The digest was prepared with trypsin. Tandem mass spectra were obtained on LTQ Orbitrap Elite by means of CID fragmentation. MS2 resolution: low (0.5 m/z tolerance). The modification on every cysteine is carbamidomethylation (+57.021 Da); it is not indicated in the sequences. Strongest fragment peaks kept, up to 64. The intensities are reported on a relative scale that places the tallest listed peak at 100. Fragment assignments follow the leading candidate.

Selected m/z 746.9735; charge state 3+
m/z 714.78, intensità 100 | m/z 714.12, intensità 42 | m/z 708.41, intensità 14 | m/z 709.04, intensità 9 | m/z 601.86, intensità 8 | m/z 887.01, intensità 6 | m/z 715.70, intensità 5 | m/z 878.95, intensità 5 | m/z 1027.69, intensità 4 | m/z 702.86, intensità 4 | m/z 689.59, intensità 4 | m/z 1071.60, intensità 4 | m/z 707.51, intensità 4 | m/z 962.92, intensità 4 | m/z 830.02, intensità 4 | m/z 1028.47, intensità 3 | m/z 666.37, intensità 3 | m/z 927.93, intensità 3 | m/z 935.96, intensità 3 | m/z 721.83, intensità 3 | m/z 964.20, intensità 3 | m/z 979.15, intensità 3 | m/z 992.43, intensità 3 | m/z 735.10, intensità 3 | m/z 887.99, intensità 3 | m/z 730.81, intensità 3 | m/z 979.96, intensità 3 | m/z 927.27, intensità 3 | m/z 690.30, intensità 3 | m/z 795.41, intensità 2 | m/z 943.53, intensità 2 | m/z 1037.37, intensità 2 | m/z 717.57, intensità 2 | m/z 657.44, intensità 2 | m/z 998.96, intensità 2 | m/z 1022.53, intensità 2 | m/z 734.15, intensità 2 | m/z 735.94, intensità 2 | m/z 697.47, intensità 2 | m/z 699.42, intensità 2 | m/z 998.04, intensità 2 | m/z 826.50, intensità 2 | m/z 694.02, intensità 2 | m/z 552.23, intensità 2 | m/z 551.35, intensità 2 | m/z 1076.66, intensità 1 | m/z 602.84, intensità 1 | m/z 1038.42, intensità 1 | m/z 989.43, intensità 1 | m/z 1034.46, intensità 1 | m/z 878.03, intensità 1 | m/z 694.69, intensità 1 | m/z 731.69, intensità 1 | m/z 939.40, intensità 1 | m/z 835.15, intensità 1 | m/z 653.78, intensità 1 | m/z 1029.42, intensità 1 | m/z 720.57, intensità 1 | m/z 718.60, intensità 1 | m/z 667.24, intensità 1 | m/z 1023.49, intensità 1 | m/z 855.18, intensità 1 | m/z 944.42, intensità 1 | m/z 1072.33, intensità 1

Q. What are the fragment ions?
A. precursor-H3PO4^3+ = 714.78, y18-H2O^3+ or y18-NH3^3+ = 709.04, y10^2+ = 601.86, y15-H3PO4^2+ = 887.01, y14^2+ = 878.95, b12^2+ = 702.86, y18^2+ = 1071.60, y14-H3PO4^2+ = 830.02, y11^2+ = 666.37, y15^2+ = 935.96, y16^2+ = 992.43, y12^2+ = 730.81, y13^2+ = 795.41, y16-H3PO4^2+ = 943.53, b9 = 1037.37, y18-H3PO4^2+ = 1022.53, b9 13C = 1038.42

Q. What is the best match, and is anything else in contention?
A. PSALNS[+79.9663]EEETHEQSTEQDK
Assignment confidence: firm, 98%
Other candidates: n/a

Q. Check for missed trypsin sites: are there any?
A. No, none.